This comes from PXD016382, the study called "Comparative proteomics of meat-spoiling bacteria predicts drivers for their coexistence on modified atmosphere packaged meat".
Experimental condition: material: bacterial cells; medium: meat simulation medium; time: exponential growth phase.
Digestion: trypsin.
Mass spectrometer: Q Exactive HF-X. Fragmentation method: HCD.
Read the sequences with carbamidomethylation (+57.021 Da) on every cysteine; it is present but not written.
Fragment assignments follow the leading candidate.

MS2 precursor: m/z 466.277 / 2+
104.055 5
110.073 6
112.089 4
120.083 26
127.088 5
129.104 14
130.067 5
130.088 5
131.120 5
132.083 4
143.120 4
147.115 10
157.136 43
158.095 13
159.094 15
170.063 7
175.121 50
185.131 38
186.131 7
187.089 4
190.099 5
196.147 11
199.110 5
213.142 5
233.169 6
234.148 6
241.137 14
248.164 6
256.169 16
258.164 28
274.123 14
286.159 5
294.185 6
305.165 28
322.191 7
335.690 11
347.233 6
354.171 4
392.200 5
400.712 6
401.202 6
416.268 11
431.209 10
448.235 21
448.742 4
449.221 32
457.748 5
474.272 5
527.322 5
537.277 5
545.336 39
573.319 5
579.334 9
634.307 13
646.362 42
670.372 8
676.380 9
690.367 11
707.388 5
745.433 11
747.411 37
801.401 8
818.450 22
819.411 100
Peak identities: immonium M 104.055; y1-H2O 129.104; y1-NH3 130.088; y1 147.115; a2 157.136; b2 185.131; y2 234.148; b3 256.169; y3 347.233; y5-H2O 527.322; y5 545.336; y6 676.380; y7 747.411; y8 818.450
Sequences that fit:
  LAAMPTISK - high, 99%
Formula: C41H74N10O12S
Monoisotopic mass: 930.5208 Da
Explained intensity: 29%
Backbone bonds with an ion: 7 of 8
Neutral mass: 930.539 Da
Order not fixed by the main ion series: P5-T6